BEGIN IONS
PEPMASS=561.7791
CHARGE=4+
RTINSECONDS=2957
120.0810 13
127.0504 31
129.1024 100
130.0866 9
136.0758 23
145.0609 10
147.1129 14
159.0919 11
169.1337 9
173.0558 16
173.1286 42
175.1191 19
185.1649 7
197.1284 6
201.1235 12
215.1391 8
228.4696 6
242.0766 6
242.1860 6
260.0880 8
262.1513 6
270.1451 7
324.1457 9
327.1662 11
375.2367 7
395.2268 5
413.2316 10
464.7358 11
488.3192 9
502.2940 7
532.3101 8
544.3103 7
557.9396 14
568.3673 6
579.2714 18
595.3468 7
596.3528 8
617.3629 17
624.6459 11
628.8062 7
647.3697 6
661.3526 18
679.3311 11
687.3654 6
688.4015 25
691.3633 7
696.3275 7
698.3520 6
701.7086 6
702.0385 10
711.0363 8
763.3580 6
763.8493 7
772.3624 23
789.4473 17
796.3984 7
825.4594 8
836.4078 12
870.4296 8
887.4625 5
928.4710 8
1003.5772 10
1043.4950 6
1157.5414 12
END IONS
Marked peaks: y(1)+ +R 175.1191; y(2)+ +S 262.1513; y(3)+ +I 375.2367; y(4)+ +I 488.3192; y(5)+ +E 617.3629; y(6)+ +A 688.4015; y(7)+ +H 825.4594; y(7)++ 413.2316; y(8)+ +C 928.4710; y(8)++ 464.7358; y(9)+ +D 1043.4950; y(10)+ +N 1157.5414; y(10)++ 579.2714; y(11)++ +V 628.8062; y(12)++ +T 679.3311; y(14)++ +GE 772.3624; y(15)++ +K 836.4078; y(15)+++ 557.9396; y(17)+++ +SL 624.6459; y(19)+++ +SL 691.3633; b(2)+ +GD 173.0558; b(3)+ +S 260.0880; y(14)-H2O++ 763.3580; y(14)-NH3++ 763.8493; b(3)-H2O+ 242.0766; b(9)-NH3+ 870.4296; a(2)+ 145.0609
Proposed peptide: GDSLSLKGETVNDCHAEIISR
Certainty: 99%
Next best: none
Backbone bonds with an ion: 17 of 20 | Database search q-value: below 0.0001 | Protein match: Double-stranded RNA-specific adenosine deaminase (ADAR, P55265) | Position in protein: 896-916 | Observed mass: 2243.087 Da | Order taken from the database: G1-D2, S5-L6, G8-E9

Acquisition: Sample source (organism): Homo sapiens. The sample: strain: HEK-293T; material: nuclear extract; extract: mNeonGreen-Trap immunoprecipitation. The sample was digested using trypsin. MS2 spectra: HCD, acquired on Orbitrap Exploris 480.